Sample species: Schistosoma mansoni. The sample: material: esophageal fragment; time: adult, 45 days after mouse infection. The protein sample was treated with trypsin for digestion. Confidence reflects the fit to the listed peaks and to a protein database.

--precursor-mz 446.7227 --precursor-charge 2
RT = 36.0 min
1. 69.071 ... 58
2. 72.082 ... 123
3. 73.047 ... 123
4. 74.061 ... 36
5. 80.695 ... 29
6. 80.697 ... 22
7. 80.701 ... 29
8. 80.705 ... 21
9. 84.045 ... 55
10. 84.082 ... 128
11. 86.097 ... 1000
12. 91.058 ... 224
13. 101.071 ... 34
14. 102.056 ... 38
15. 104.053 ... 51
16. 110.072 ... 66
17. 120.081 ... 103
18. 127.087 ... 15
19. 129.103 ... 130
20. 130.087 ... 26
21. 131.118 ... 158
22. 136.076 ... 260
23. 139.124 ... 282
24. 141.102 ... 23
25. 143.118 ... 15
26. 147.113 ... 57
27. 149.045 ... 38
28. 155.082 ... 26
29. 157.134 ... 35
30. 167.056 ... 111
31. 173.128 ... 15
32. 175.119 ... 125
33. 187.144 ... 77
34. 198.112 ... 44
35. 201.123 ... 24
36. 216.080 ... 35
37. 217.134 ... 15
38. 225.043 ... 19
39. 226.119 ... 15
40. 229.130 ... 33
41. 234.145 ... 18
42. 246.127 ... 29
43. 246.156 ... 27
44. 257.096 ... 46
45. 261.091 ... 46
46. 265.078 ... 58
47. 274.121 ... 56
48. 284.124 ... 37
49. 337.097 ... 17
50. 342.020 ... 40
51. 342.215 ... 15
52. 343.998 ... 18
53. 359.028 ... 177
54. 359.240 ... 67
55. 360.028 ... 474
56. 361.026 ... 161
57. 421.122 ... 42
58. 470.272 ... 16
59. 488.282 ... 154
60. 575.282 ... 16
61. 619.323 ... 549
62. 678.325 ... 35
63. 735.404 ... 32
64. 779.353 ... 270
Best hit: IC(+57.02)MEIAR
Chance of being right: 0.99
Molecular formula: C36H65N11O11S2
Theoretical neutral mass: 891.4306 Da
Precursor mass error: +0.2 ppm
Explained intensity: 41%
Bond coverage: 6 of 6
Source protein: Vigilin (A0A5K4FAU6)
Residues: 75-81
Neutral mass: 891.431 Da
Labelled peaks: immonium E-H2O at 84.045, immonium L/I at 86.097, immonium E at 102.056, immonium M at 104.053, y1 at 175.119, y2-NH3 at 229.130, a2 at 246.127, y2 at 246.156, b2 at 274.121, y3-NH3 at 342.215, y3 at 359.240, internal C(+57.02)ME at 421.122, y4-H2O at 470.272, y4 at 488.282, y5 at 619.323, y6 at 779.353